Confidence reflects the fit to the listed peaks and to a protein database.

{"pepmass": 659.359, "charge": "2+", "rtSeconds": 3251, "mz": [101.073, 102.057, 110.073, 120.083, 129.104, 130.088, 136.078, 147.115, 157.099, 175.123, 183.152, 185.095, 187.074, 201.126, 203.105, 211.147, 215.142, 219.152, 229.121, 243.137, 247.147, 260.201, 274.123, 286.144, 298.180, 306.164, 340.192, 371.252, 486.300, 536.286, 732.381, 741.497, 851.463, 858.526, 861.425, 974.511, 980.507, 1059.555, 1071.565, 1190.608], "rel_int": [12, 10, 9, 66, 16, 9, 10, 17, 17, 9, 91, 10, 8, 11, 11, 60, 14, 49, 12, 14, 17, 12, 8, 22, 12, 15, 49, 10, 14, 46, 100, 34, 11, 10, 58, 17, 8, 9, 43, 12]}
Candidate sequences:
  VFPIEPSLEMR 0.99
Mods: none
Elemental formula: C60H96N14O17S
Calculated monoisotopic mass: 1316.6799 Da
Backbone bonds with an ion: 6 of 10
Stretches of unproven order: V1-F2, P6-E9
Interpreted peaks:
102.057 immonium E
120.083 immonium F
175.123 y1
183.152 internal PI-CO
185.095 internal PS
201.126 internal SL
211.147 internal PI
215.142 internal IE-CO
219.152 a2
243.137 internal IE
247.147 b2
298.180 internal PSL
306.164 y2
340.192 internal PIE
536.286 y9 2+
732.381 y6
861.425 y7
974.511 y8
1071.565 y9
Further peaks fit a co-eluting peptide: VGEIGSFVMATTHYPELK (3+), giving y1 147.115, b2 157.099, y2 260.201, b3 286.144, y4 486.300, y9 1059.555, y10 1190.608

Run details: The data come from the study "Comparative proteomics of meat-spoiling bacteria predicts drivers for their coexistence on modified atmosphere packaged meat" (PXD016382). Sample details: material: bacterial cells; medium: meat simulation medium; time: exponential growth phase. Proteins were proteolysed with trypsin. Instrument = Q Exactive HF-X; fragmentation = HCD.